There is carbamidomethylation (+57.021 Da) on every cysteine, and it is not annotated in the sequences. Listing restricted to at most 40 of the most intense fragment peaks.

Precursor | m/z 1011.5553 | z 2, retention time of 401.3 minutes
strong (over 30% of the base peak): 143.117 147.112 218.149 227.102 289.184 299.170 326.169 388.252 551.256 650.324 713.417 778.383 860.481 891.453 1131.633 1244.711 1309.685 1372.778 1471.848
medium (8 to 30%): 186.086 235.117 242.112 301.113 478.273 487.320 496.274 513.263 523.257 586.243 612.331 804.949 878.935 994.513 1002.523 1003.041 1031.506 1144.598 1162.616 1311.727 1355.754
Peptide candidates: {"NADLHVQLGTLFPEVVAAK": "99%"}
Elemental formula: C92H148N24O27
Theoretical neutral mass: 2021.0946 Da
Mass error: +0.7 ppm
Explained intensity: 83%
Backbone bonds with an ion: 14 of 18
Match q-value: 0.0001
From protein: Enoyl-CoA delta isomerase 1, mitochondrial (TRIADDRAFT_31655, B3S9B8)
Protein positions: 141-159
Precursor neutral mass: 2021.096 Da
Residues whose order the peaks leave open: N1-A2, G9-L11, P13-E14
Peaks accounted for:
- b5, 551.256
- b6, 650.324
- y11, 1131.633
- b12, 1309.685
- y3, 289.184
- y7, 713.417
- b8, 891.453
- y4, 388.252
- y14, 1471.848
- int(PE), 227.102
- y13, 1372.778
- y8, 860.481
- int(PEV), 326.169
- int(QLG), 299.170
- y1, 147.112
- b7, 778.383
- y12, 1244.711
- y2, 218.149
- b11, 1162.616
- a5, 523.257
- y15 2+, 804.949
- y13-NH3, 1355.754
- b3, 301.113
- y5, 487.320
- b2, 186.086
- precursor-NH3 2+, 1003.041
- b11-H2O, 1144.598
- int(PEVVA), 496.274
- int(LHVQ), 478.273

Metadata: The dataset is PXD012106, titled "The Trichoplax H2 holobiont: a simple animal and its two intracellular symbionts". The sample comes from Trichoplax sp. H2. Sample details: material: whole animals. Protein cleavage by trypsin. The instrument in this experiment was Q Exactive; ions were fragmented by HCD.